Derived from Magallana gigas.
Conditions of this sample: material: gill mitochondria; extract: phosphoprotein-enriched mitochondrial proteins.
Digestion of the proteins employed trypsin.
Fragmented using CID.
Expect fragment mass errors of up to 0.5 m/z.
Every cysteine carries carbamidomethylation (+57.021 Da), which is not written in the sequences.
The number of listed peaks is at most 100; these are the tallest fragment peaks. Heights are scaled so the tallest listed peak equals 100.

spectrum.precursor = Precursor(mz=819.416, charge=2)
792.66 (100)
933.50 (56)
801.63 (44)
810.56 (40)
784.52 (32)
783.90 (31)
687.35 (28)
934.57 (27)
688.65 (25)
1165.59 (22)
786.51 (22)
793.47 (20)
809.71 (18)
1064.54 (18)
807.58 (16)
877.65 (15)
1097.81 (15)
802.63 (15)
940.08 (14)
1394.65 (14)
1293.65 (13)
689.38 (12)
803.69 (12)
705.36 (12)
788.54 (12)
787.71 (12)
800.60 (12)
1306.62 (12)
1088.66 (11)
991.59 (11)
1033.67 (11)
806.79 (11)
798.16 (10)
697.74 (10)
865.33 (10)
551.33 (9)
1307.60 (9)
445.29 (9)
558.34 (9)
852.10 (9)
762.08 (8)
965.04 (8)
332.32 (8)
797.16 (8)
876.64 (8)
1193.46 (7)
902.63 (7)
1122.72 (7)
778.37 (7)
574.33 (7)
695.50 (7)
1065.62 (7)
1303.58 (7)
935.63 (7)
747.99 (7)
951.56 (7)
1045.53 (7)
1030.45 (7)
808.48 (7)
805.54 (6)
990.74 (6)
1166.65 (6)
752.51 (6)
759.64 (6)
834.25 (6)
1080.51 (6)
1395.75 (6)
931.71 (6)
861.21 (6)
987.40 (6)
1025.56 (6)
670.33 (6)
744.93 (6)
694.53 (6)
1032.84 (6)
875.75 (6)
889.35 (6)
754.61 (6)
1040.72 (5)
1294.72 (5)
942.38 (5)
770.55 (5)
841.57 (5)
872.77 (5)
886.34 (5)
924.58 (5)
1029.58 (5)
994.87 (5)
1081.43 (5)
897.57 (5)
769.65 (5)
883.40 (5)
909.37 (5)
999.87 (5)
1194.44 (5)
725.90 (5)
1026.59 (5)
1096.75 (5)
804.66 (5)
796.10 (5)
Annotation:
445.29  y4
558.34  y5
670.33  y6-NH3
687.35  y6
705.36  b6
786.51  y7
810.56  parent-H2O++
834.25  b7-H2O
933.50  y8
934.57  y8 isotope
1064.54  y9
1065.62  y9 isotope
1080.51  b9
1165.59  y10
1166.65  y10 isotope
1193.46  b10
1194.44  b10 isotope
1293.65  y11
1294.72  y11 isotope
1306.62  b11
1307.60  b11 isotope
1394.65  y12
1395.75  y12 isotope
Likeliest peptide: NETQTMFVEILNAK
Confidence: confident
Other candidates: none close
PTMs: none
Formula: C71H116N18O24S
Matched intensity: 30%
Bonds covered: 10 of 13
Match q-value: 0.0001
Order taken from the database: N1-E2, N12-K14